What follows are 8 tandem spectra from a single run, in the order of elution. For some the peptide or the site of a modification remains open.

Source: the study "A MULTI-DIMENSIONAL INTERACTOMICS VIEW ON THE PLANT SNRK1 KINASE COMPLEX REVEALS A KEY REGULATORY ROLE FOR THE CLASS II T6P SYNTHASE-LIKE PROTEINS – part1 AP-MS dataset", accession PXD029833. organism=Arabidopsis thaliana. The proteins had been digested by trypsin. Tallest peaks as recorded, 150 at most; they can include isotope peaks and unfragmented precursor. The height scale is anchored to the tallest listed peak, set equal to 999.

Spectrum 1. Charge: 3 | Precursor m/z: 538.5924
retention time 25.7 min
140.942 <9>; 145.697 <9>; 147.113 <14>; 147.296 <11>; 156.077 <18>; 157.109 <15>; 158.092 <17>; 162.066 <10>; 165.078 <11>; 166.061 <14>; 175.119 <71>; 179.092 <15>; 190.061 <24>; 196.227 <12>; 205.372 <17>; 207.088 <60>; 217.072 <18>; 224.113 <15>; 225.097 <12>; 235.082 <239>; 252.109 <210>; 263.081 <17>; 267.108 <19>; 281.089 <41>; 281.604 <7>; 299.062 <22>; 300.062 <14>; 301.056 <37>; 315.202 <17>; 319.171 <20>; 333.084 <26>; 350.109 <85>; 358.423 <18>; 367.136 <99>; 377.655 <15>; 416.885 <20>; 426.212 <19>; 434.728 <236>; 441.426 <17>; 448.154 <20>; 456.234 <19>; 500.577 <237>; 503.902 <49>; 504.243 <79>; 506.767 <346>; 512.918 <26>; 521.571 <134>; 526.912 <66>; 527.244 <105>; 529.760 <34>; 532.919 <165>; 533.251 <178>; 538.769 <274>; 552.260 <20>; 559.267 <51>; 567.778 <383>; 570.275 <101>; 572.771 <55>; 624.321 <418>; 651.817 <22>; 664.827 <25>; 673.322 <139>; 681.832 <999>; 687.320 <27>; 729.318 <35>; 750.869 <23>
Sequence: NHDLHEQR(+14.02)GGHSGR
Estimated probability: 85%
Modifications: methylation on R8; Molecular formula: C64H100N28O22; Explained intensity: 69%
Labelled peaks: 157.11 is y1-H2O; 158.09 is y1-NH3; 175.12 is y1; 207.09 is int HS-H2O; 224.11 is a2; 225.10 is int HS; 235.08 is b2-NH3; 252.11 is b2; 267.11 is int HE; 319.17 is y3; 350.11 is b3-NH3; 367.14 is b3; 426.21 is y8-NH3²⁺; 434.73 is y8²⁺; 456.23 is y4; 500.58 is y13³⁺; 532.92 is parent-NH3³⁺; 533.25 is parent-NH3³⁺ isotope; 552.26 is y6-H2O; 559.27 is y10-NH3²⁺; 567.78 is y10²⁺; 570.28 is y6; 624.32 is y11²⁺; 673.32 is y12-NH3²⁺; 681.83 is y12²⁺

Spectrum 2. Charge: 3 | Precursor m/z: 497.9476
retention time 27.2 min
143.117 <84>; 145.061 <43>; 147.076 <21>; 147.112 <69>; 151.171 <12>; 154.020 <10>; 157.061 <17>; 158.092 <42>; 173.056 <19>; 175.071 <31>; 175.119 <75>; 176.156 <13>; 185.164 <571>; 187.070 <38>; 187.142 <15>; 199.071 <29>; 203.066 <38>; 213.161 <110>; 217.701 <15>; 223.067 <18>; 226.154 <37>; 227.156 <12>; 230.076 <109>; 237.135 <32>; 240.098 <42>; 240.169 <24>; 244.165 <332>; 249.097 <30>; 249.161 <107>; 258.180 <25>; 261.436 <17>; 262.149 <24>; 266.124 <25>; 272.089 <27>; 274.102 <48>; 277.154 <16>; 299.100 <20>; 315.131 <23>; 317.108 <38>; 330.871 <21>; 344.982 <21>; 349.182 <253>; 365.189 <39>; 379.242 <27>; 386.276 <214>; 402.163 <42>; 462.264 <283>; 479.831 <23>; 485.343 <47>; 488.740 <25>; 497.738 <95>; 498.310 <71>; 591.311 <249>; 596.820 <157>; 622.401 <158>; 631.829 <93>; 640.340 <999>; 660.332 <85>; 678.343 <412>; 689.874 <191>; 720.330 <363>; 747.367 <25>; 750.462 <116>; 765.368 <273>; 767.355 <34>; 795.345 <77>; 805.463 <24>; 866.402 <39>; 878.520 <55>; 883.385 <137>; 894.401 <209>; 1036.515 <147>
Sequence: LVSGEQQQHVK(+14.02)PK
Estimated probability: 90%
Modifications: methylation on K11; Molecular formula: C65H110N20O20; Explained intensity: 48%
Labelled peaks: 145.06 is int SG; 147.11 is y1; 185.16 is a2; 187.07 is int GE; 213.16 is b2; 226.15 is y2-H2O; 227.16 is y2-H2O isotope; 237.14 is int HV; 240.17 is int K(+14.02)P; 244.17 is y2; 266.12 is int QH; 274.10 is int SGE; 315.13 is int GEQ; 379.24 is int HVK(+14.02); 386.28 is y3; 402.16 is int SGEQ; 485.34 is y4; 596.82 is y10²⁺; 622.40 is y5; 631.83 is y11-NH3²⁺; 640.34 is y11²⁺; 689.87 is y12²⁺; 750.46 is y6; 878.52 is y7

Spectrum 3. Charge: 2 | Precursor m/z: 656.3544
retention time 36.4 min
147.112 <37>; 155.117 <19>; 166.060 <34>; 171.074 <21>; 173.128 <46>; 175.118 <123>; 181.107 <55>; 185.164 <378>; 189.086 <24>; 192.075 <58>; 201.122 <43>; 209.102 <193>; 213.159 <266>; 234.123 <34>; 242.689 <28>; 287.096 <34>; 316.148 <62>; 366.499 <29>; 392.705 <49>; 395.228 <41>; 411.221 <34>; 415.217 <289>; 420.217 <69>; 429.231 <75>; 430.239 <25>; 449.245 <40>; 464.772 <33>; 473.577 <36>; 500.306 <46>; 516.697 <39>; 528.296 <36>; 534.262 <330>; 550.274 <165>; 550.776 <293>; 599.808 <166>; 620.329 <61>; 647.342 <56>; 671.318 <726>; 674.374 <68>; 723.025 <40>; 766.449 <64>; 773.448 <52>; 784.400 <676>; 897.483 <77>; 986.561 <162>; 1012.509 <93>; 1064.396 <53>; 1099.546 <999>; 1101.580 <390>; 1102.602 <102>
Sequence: LVSDILHNSSAR
Estimated probability: 80%
Next best: LVSDIIHNSSAR, probability 15%
Leucine and isoleucine cannot be told apart here.
Labelled peaks, taking the likeliest candidate: 175.12 is y1; 185.16 is a2; 213.16 is b2; 316.15 is int SDI; 392.71 is y7²⁺; 415.22 is b4; 420.22 is y4; 429.23 is int SDIL; 449.25 is y8²⁺; 500.31 is a5; 528.30 is b5; 534.26 is y5; 550.27 is y10²⁺; 599.81 is y11²⁺; 647.34 is parent-H2O²⁺; 671.32 is y6; 784.40 is y7; 897.48 is y8; 1012.51 is y9; 1099.55 is y10

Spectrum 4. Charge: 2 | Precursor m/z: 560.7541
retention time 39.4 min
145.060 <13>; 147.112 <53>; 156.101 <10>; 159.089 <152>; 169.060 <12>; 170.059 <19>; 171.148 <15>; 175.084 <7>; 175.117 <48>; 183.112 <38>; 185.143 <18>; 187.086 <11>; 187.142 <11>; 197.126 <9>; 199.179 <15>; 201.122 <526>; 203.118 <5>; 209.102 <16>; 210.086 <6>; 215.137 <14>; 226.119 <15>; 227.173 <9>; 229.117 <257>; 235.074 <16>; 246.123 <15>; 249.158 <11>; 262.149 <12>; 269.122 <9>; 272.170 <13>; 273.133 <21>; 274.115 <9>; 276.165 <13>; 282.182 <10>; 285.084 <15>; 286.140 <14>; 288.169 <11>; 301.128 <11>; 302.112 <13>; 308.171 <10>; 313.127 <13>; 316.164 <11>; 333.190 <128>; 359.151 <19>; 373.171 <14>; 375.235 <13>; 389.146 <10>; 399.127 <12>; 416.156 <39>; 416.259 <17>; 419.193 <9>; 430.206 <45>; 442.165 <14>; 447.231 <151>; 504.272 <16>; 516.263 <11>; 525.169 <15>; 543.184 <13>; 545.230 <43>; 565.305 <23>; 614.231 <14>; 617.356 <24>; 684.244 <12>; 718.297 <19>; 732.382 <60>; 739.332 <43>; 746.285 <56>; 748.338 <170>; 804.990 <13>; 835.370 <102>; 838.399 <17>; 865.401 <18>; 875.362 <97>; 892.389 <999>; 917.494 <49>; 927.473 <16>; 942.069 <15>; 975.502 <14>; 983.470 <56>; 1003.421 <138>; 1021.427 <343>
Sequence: VEGSWDNWK
Estimated probability: 99%
Modifications: none; Molecular formula: C51H69N13O16; Explained intensity: 77%
Labelled peaks: 145.06 is int GS; 147.11 is y1; 159.09 is W immonium; 201.12 is a2; 229.12 is b2; 246.12 is int SW-CO; 273.13 is int NW-CO; 274.12 is int SW; 286.14 is b3; 301.13 is int NW; 302.11 is int WD; 316.16 is y2-NH3; 333.19 is y2; 373.17 is b4; 389.15 is int SWD; 416.16 is int WDN; 430.21 is y3-NH3; 447.23 is y3; 545.23 is y4-NH3; 748.34 is y5; 835.37 is y6; 875.36 is y7-NH3; 892.39 is y7; 1003.42 is y8-H2O; 1021.43 is y8

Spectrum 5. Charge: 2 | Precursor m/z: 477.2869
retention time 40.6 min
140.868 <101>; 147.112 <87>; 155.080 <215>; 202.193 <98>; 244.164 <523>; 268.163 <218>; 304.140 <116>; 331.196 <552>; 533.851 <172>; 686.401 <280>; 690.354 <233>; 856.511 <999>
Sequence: PGLIEISPK
Estimated probability: 99%
Modifications: none; Molecular formula: C44H76N10O13; Explained intensity: 80%
Labelled peaks: 147.11 is y1; 155.08 is b2; 244.16 is y2; 268.16 is b3; 331.20 is y3; 686.40 is y6; 856.51 is y8

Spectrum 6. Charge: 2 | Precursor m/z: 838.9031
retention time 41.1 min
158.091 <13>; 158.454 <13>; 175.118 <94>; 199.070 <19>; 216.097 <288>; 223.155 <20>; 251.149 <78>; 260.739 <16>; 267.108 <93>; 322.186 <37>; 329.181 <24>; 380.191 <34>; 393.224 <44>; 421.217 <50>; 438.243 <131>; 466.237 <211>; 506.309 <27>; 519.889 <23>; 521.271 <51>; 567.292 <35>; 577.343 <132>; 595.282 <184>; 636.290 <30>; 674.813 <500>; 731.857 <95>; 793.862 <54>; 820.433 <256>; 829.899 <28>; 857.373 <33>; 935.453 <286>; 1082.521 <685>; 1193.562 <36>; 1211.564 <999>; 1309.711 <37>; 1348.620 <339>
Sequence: TNLHEFDNEALAFR
Estimated probability: 99%
Modifications: none; Molecular formula: C74H109N21O24; Explained intensity: 92%; Source protein: SUPPRESSOR-OF-WHITE-APRICOT/SURP RNA-binding domain containing protein 1 (SWAP1, O49570); Protein positions: 342-355; Taxon: Arabidopsis thaliana
Labelled peaks: 158.09 is y1-NH3; 175.12 is y1; 199.07 is b2-NH3; 216.10 is b2; 223.16 is int LH-CO; 251.15 is int LH; 267.11 is int HE; 322.19 is y2; 329.18 is b3; 380.19 is int LHE; 393.22 is y3; 438.24 is a4; 466.24 is b4; 506.31 is y4; 577.34 is y5; 595.28 is b5; 674.81 is y11²⁺; 820.43 is y7; 829.90 is parent-H2O²⁺; 857.37 is b7; 935.45 is y8; 1082.52 is y9; 1193.56 is y10-H2O; 1211.56 is y10; 1348.62 is y11

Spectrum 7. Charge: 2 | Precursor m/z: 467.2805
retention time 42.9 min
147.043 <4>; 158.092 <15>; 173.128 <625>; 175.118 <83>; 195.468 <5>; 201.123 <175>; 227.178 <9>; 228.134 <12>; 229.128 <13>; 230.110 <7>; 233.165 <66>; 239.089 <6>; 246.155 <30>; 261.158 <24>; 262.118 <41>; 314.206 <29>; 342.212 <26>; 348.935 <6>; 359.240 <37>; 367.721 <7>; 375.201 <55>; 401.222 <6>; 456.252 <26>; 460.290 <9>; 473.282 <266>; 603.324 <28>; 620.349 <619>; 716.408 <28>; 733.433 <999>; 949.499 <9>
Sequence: SILFNLAR
Estimated probability: 99%
Modifications: none; Molecular formula: C43H72N12O11; Explained intensity: 98%; Source protein: Probable desiccation-related protein LEA14 (LEA14, O03983); Protein positions: 99-106; Taxon: Arabidopsis thaliana
Labelled peaks: 158.09 is y1-NH3; 173.13 is a2; 175.12 is y1; 201.12 is b2; 228.13 is int NL; 229.13 is y2-NH3; 233.17 is int LF-CO; 246.16 is y2; 261.16 is int LF; 262.12 is int FN; 314.21 is b3; 342.21 is y3-NH3; 359.24 is y3; 375.20 is int LFN; 456.25 is y4-NH3; 473.28 is y4; 603.32 is y5-NH3; 620.35 is y5; 716.41 is y6-NH3; 733.43 is y6

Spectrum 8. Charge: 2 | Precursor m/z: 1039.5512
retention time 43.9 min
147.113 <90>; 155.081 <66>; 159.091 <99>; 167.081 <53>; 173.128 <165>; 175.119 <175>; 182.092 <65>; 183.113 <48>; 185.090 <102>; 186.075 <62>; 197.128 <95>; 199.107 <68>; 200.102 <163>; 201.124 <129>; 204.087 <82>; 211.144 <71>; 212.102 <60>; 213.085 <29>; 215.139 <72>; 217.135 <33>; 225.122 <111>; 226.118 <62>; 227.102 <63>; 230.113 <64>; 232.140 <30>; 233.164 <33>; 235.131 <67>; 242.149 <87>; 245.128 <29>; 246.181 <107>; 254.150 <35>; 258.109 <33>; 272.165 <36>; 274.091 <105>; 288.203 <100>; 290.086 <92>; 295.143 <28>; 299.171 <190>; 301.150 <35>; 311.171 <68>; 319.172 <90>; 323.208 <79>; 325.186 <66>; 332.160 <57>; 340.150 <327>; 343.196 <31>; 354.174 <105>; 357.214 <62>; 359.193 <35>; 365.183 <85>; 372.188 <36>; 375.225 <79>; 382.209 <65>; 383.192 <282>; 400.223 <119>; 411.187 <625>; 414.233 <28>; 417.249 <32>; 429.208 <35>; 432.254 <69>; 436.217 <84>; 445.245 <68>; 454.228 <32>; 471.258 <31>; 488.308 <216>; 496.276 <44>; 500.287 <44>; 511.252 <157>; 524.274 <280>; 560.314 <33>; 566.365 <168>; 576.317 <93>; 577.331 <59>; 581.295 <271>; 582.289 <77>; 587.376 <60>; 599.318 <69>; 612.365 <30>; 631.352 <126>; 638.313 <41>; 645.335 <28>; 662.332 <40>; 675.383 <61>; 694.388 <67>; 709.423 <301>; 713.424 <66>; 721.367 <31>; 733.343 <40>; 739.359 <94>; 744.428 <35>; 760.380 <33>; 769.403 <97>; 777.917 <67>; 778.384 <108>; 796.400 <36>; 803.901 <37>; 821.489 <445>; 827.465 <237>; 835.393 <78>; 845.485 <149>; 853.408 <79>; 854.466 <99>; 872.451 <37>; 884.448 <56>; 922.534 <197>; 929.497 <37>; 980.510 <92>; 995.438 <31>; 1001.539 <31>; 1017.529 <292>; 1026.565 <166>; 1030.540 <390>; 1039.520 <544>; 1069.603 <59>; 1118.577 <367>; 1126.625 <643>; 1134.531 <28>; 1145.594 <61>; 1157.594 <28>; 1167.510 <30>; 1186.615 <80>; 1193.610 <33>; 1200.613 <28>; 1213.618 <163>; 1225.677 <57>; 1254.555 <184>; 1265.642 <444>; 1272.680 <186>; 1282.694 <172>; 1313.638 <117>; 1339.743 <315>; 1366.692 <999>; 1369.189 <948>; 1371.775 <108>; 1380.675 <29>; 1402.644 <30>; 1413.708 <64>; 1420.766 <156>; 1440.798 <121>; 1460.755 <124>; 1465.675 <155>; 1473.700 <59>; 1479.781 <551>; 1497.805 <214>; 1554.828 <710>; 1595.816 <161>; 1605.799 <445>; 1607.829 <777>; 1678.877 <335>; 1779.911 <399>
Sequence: Q(-17.03)LDALGGTGGVGFTPHVIEVK
Estimated probability: 60%
Next best: LQ(-17.03)DALGGTGGVGFTPHVIEVK, probability 10%
The order of two neighbouring residues is in doubt.
Labelled peaks, taking the likeliest candidate: 147.11 is y1; 197.13 is a2; 225.12 is b2; 242.15 is int ALG; 246.18 is y2; 299.17 is int ALGG; 340.15 is b3; 357.21 is y3-H2O; 375.23 is y3; 383.19 is a4; 411.19 is b4; 488.31 is y4; 496.28 is a5; 524.27 is b5; 576.32 is int PHVIE; 581.30 is b6; 587.38 is y5; 638.31 is b7; 675.38 is int PHVIEV; 739.36 is b8; 769.40 is y16-NH3²⁺; 777.92 is y16²⁺; 821.49 is y7; 835.39 is b10-H2O; 853.41 is b10; 922.53 is y8; 1030.54 is parent-H2O²⁺; 1069.60 is y9; 1126.63 is y10; 1339.74 is y13; 1473.70 is b16-H2O; 1479.78 is y15-H2O; 1497.81 is y15; 1554.83 is y16